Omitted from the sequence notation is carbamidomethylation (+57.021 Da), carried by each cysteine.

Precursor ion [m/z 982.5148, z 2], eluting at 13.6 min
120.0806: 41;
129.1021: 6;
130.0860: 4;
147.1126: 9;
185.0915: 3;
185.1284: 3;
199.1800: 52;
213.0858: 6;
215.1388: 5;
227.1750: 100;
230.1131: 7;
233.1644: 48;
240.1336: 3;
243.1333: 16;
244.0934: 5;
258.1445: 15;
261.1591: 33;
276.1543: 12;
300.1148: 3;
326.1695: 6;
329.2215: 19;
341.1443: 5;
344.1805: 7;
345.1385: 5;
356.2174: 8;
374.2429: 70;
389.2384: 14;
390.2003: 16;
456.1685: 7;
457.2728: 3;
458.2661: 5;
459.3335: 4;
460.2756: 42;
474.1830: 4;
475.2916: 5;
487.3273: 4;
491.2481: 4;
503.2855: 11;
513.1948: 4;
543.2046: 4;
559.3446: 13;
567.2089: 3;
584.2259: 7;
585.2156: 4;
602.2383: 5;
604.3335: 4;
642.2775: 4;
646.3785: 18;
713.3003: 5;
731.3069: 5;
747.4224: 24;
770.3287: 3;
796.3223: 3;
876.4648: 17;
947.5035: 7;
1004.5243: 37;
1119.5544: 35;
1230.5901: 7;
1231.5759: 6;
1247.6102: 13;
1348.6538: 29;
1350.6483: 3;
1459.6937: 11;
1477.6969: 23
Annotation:
147.1126: y(1) +K
276.1543: y(2) +E
389.2384: y(3) +L
460.2756: y(4) +A
559.3446: y(5) +V
646.3785: y(6) +S
747.4224: y(7) +T
876.4648: y(8) +E
947.5035: y(9) +A
1004.5243: y(10) +G
1119.5544: y(11) +D
1247.6102: y(12) +Q
1348.6538: y(13) +T
1477.6969: y(14) +E
227.1750: b(2) +LL
374.2429: b(3) +F
487.3273: b(4) +I
129.1021: y(1)-H2O
130.0860: y(1)-NH3
258.1445: y(2)-H2O
1230.5901: y(12)-NH3
1459.6937: y(14)-H2O
199.1800: a(2)
459.3335: a(4)
185.1284: internal AL
215.1388: internal IE-CO
230.1131: internal TQ
233.1644: internal LF-CO
243.1333: internal IE
244.0934: internal QD
261.1591: internal LF
326.1695: internal IET-H2O
344.1805: internal IET
345.1385: internal TQD
390.2003: internal FIE
474.1830: internal ETQD
491.2481: internal FIET
503.2855: internal LFIE
120.0806: imm. F
Best hit: LLFIETQDGAETSVALEK - confident
Modifications: none; Molecular formula: C87H142N20O31; Mass error: +0.0 ppm; Cleavages seen: 16 of 17; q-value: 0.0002; Order not fixed by the main ion series: none

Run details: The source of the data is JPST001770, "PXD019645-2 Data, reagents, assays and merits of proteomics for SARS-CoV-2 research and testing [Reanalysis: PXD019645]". Protease for the digest: trypsin. The instrument was Orbitrap Fusion Lumos.